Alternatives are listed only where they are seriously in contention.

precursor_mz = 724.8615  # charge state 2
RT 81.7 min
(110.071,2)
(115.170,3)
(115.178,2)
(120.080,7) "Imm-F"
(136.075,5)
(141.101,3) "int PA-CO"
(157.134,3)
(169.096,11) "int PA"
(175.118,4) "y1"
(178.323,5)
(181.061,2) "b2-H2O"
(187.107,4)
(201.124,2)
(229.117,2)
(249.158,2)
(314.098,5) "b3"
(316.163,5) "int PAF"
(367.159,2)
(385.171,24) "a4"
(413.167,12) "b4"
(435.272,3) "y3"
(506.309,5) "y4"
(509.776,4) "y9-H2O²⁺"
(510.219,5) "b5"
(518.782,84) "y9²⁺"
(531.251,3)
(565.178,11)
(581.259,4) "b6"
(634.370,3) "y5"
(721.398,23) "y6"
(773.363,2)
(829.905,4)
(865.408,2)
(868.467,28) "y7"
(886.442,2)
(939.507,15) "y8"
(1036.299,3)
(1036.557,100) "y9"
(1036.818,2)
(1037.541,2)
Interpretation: (-17.03)-QSDVPAFSQAFIR
Estimated confidence: very high, 99%
Mods: cyclisation to pyroglutamate on the N-terminus
Calculated mass: 1447.7096 Da
Error: -0.8 ppm
Precursor neutral mass: 1447.708 Da
Order not fixed by the main ion series: Q1-D3, F11-I12

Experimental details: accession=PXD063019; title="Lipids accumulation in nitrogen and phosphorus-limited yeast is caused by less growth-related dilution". Organisms in this study: Yarrowia lipolytica and Rhodotorula toruloides. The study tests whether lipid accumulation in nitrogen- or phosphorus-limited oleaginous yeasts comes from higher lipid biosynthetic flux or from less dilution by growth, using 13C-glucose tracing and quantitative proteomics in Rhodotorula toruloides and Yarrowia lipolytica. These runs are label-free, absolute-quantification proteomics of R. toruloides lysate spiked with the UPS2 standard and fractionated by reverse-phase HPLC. Recorded for this sample: strain: IFO0880; material: cells; method: label-free data-dependent acquisition, Orbitrap Fusion Lumos. Proteins were subjected to digestion with trypsin. For these spectra the fragmentation method was HCD.